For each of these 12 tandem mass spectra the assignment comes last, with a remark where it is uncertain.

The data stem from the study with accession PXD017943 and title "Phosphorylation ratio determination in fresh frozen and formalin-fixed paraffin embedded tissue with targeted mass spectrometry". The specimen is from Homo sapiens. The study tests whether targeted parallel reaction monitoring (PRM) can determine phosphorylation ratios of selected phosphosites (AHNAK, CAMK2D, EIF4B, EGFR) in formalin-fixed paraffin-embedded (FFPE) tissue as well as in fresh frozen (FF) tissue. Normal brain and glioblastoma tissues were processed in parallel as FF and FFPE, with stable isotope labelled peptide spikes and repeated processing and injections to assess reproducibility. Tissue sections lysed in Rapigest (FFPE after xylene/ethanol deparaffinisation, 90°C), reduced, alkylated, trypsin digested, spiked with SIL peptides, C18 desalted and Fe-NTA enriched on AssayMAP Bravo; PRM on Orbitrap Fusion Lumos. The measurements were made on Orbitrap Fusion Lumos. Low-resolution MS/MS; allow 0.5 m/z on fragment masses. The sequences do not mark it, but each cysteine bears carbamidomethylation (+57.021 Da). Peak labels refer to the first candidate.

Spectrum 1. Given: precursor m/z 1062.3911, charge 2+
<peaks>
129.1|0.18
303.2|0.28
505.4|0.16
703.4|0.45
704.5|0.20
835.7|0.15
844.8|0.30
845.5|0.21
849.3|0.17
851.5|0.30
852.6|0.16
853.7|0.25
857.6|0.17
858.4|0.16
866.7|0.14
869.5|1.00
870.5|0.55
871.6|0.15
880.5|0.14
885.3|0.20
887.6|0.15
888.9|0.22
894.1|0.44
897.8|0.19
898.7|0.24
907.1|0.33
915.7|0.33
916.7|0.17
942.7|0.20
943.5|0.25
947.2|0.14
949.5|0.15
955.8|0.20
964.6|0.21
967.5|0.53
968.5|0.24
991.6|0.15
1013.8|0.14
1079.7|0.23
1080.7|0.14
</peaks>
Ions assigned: nothing assigned
Possible peptides: unidentified

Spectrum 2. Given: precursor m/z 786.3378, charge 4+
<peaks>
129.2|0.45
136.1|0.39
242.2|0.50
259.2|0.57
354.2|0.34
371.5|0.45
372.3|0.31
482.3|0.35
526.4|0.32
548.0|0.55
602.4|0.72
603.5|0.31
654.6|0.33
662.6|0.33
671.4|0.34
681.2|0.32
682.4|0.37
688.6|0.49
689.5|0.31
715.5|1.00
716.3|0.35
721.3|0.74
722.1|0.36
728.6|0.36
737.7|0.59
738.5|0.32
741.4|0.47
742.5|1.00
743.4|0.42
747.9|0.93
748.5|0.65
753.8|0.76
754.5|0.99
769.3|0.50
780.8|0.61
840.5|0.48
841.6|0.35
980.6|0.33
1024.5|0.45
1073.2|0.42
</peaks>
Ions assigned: nothing assigned
Possible peptides: none found

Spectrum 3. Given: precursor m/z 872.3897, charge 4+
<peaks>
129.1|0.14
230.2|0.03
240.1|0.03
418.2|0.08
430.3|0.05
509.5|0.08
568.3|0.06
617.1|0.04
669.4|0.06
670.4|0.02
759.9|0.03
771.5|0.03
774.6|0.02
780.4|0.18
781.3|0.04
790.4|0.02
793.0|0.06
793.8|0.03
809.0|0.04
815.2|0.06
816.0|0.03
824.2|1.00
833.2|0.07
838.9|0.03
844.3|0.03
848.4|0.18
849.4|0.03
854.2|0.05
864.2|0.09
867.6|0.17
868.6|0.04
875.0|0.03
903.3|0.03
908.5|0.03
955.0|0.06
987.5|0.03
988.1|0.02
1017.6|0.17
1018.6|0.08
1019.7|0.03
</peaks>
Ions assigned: nothing assigned
Possible peptides: no peptide assigned

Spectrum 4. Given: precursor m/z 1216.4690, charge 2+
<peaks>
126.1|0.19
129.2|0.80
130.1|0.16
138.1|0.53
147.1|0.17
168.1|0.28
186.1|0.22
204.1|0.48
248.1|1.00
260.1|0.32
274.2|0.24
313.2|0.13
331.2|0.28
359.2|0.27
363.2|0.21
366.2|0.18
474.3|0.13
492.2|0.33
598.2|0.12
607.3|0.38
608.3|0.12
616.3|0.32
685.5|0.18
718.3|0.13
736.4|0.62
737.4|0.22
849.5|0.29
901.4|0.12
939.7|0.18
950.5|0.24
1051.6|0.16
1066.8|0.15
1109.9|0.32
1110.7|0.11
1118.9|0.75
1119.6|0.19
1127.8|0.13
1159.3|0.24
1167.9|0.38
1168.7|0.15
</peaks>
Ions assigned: 147.1 = y1 +K, 248.1 = y2 +T, 363.2 = y3 +D, 492.2 = y4 +E, 607.3 = y5 +D, 736.4 = y6 +E, 849.5 = y7 +I, 950.5 = y8 +T, 1051.6 = y9 +T, 260.1 = b3 +SDG, 359.2 = b4 +V, 616.3 = b6 +KE, 129.2 = y1-H2O, 474.3 = y4-H2O, 718.3 = y6-H2O, 1066.8 = y19-H3PO4^2, 186.1 = b2-NH3, 598.2 = b6-H2O, 685.5 = b7-H3PO4, 901.4 = b9-H3PO4, 331.2 = a4, 1167.9 = precursor-H3PO4^2, 608.3 = y5 iso1, 737.4 = y6 iso1
Possible peptides: {"SDGVKES(ph)SES(ph)TNTTIEDEDTK": "35%", "SDGVKESS(ph)ES(ph)TNTTIEDEDTK": "20%", "SDGVKES(ph)SEST(ph)NTTIEDEDTK": "15%", "SDGVKESS(ph)EST(ph)NTTIEDEDTK": "10%"}

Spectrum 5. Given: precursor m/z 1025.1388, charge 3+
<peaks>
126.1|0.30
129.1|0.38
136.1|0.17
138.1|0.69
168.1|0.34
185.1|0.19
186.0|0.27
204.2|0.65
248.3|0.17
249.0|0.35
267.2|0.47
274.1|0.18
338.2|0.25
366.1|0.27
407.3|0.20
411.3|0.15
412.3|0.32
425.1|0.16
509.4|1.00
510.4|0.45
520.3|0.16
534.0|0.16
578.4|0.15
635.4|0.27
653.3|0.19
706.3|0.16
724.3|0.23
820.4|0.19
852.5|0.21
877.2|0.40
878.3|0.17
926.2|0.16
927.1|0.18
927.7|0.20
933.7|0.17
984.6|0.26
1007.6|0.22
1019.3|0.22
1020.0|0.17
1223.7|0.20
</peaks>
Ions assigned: nothing assigned
Possible peptides: unknown

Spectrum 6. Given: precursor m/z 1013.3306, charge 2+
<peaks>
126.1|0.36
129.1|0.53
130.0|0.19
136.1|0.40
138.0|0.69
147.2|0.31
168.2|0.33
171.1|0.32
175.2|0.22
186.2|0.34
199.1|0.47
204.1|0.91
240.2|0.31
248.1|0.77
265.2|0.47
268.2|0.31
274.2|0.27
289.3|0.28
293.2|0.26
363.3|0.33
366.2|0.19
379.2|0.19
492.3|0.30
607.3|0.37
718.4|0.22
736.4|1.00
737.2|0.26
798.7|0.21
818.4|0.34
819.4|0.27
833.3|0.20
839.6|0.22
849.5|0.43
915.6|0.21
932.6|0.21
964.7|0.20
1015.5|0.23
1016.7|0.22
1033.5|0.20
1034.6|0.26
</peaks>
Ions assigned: 147.2 = y1 +K, 248.1 = y2 +T, 363.3 = y3 +D, 492.3 = y4 +E, 607.3 = y5 +D, 736.4 = y6 +E, 849.5 = y7 +I, 129.1 = y1-H2O, 718.4 = y6-H2O, 932.6 = y8-H3PO4, 1033.5 = y9-H3PO4, 199.1 = b2-H3PO4, 366.2 = b3-H3PO4, 964.7 = precursor-H3PO4^2, 737.2 = y6 iso1
Possible peptides: {"ES(ph)S(ph)ESTNTT(ph)IEDEDTK": "15%", "ES(ph)S(ph)ESTNT(ph)TIEDEDTK": "15%", "ES(ph)S(ph)EST(ph)NTTIEDEDTK": "10%", "ES(ph)S(ph)ES(ph)TNTTIEDEDTK": "10%"}

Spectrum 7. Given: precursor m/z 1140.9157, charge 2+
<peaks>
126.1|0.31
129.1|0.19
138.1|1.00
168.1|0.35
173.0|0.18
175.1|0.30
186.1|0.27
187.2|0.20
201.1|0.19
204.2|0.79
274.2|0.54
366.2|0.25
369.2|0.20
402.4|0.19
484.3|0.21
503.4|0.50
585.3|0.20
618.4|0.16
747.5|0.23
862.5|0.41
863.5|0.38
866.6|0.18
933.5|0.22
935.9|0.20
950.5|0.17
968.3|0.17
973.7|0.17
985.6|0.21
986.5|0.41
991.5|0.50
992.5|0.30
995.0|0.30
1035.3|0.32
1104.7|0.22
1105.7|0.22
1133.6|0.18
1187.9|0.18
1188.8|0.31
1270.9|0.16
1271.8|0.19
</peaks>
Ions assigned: 175.1 = y1 +R, 274.2 = y2 +V, 402.4 = y3 +K, 503.4 = y4 +T, 618.4 = y5 +D, 747.5 = y6 +E, 862.5 = y7 +D, 991.5 = y8 +E, 1104.7 = y9 +I, 366.2 = b3-H3PO4, 992.5 = y8 iso1
Possible peptides: {"ES(ph)S(ph)ES(ph)TNTTIEDEDTKVR": "15%", "ES(ph)S(ph)EST(ph)NTTIEDEDTKVR": "10%", "ES(ph)S(ph)ESTNTT(ph)IEDEDTKVR": "10%", "ESS(ph)ES(ph)T(ph)NTTIEDEDTKVR": "10%"}

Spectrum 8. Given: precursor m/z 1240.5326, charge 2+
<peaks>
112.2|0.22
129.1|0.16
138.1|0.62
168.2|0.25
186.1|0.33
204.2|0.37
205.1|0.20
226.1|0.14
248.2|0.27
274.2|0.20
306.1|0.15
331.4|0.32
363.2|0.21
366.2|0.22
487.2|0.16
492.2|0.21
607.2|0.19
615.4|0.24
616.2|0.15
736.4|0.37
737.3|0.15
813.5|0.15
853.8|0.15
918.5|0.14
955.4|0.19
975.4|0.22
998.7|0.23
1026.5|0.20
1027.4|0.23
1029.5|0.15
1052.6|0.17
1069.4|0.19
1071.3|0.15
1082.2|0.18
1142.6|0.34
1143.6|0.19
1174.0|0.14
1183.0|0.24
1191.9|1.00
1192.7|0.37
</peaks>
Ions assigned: 248.2 = y2 +TK, 363.2 = y3 +D, 492.2 = y4 +E, 607.2 = y5 +D, 736.4 = y6 +E, 331.4 = b3 +KSD, 487.2 = b5 +GV, 615.4 = b6 +K, 129.1 = y1-H2O, 1026.5 = y19-H3PO4^2, 813.5 = b8-H3PO4, 1029.5 = b10-H3PO4, 1191.9 = precursor-H3PO4^2, 737.3 = y6 iso1
Possible peptides: {"KSDGVKES(ph)SESTNTTIEDEDTK": "30%", "KSDGVKESSES(ph)TNTTIEDEDTK": "20%", "KSDGVKESSESTNT(ph)TIEDEDTK": "15%", "KSDGVKESSEST(ph)NTTIEDEDTK": "10%"}

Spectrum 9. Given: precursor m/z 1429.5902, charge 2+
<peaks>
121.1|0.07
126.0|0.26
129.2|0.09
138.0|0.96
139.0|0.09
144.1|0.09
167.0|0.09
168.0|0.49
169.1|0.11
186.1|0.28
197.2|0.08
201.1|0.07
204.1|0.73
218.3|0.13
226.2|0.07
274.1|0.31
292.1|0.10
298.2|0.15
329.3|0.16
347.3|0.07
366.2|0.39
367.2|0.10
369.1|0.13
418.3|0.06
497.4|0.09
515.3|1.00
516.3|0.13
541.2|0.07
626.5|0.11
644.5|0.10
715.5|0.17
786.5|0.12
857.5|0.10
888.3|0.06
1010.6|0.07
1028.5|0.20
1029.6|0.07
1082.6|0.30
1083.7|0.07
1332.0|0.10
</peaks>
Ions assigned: 218.3 = y2 +AK, 347.3 = y3 +E, 418.3 = y4 +A, 515.3 = y5 +P, 644.5 = y6 +E, 715.5 = y7 +A, 786.5 = y8 +A, 857.5 = y9 +A, 1082.6 = y11 +PQ, 201.1 = b2 +AE, 329.3 = b4 +GA, 129.2 = y1-H2O, 497.4 = y5-H2O, 626.5 = y6-H2O, 1028.5 = b11-H3PO4, 516.3 = y5 iso1, 1029.6 = b11-H3PO4 iso1, 1083.7 = y11 iso1
Possible peptides: {"AEGAATEEEGT(ph)PKES(ph)EPQAAAEPAEAK": "90%", "AEGAAT(ph)EEEGTPKES(ph)EPQAAAEPAEAK": "5%"}
Elemental formula: C111H178N30O54P2; Explained intensity: 39%; Order taken from the database: A1-E2, G3-A4, A5-E16, P17-Q18, A26-K27

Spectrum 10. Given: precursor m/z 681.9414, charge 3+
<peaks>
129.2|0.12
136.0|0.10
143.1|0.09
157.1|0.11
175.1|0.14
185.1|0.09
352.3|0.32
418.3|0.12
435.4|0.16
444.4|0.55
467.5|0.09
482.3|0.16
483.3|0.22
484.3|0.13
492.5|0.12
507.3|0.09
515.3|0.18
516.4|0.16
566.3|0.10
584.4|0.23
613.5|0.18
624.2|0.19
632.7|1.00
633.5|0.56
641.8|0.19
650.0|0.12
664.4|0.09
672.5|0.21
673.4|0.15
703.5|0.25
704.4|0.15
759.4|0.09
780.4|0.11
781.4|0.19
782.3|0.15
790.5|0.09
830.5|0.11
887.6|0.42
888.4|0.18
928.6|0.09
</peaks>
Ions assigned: 418.3 = y3 +DRK, 703.5 = y6 +PTS, 352.3 = y6^2, 790.5 = y7 +S, 887.6 = y8 +P, 444.4 = y8^2, 632.7 = y11^2 +S(ph)PI, 780.4 = b6, 129.2 = y1-H2O
Possible peptides: {"TS(ph)S(ph)KESS(ph)PIPSPTSDRK": "20%", "TS(ph)SKES(ph)S(ph)PIPSPTSDRK": "15%", "T(ph)SSKES(ph)S(ph)PIPSPTSDRK": "15%", "T(ph)SS(ph)KESS(ph)PIPSPTSDRK": "10%"}

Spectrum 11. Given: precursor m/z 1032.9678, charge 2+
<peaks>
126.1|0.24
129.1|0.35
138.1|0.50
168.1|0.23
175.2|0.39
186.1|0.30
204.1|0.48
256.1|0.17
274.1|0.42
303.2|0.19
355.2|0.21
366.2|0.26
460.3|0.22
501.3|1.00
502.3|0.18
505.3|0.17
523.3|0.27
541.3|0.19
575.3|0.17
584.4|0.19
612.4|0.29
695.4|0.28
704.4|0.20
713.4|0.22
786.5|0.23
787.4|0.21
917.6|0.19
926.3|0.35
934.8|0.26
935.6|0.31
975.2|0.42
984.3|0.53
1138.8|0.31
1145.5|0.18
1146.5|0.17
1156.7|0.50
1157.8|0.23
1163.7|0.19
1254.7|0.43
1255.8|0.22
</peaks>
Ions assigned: 175.2 = y1 +R, 303.2 = y2 +K, 501.3 = y4 +PT, 1254.7 = y11, 460.3 = b5, 584.4 = y5-H3PO4, 1156.7 = y11-H3PO4, 355.2 = b4-H2O, 541.3 = b6-H2O, 612.4 = b7-H2O, 713.4 = b8-H3PO4, 984.3 = precursor-H3PO4^2, 502.3 = y4 iso1, 1255.8 = y11 iso1
Possible peptides: {"SPTSSVAT(ph)PSSTIST(ph)PTKR": "55%", "SPTSSVAT(ph)PSS(ph)TISTPTKR": "10%", "SPTSSVAT(ph)PS(ph)STISTPTKR": "5%", "SPTSSVAT(ph)PSSTIS(ph)TPTKR": "5%"}

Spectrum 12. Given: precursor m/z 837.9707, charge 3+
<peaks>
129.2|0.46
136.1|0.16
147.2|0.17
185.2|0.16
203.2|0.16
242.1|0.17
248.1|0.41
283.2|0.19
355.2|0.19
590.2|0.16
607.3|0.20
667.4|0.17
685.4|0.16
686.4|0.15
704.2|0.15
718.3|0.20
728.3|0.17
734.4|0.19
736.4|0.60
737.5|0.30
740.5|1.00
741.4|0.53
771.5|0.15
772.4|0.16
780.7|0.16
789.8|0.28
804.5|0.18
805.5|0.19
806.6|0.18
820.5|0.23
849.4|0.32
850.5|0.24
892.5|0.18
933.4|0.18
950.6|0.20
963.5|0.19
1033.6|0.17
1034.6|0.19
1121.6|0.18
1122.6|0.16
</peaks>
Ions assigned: 147.2 = y1 +K, 248.1 = y2 +T, 607.3 = y5 +DED, 736.4 = y6 +E, 849.4 = y7 +I, 950.6 = y8 +T, 283.2 = b2 +S(ph)D, 129.2 = y1-H2O, 590.2 = y5-NH3, 718.3 = y6-H2O, 933.4 = y8-NH3, 1033.6 = y9-H2O, 185.2 = b2-H3PO4, 242.1 = b3-H3PO4, 685.4 = b7-H3PO4, 772.4 = b8-H3PO4, 805.5 = precursor-H3PO4^3, 737.5 = y6 iso1
Possible peptides: {"S(ph)DGVKESSES(ph)T(ph)NTTIEDEDTK": "10%", "SDGVKES(ph)SES(ph)T(ph)NTTIEDEDTK": "10%", "SDGVKESS(ph)ES(ph)T(ph)NTTIEDEDTK": "10%", "S(ph)DGVKESSES(ph)TNT(ph)TIEDEDTK": "5%"}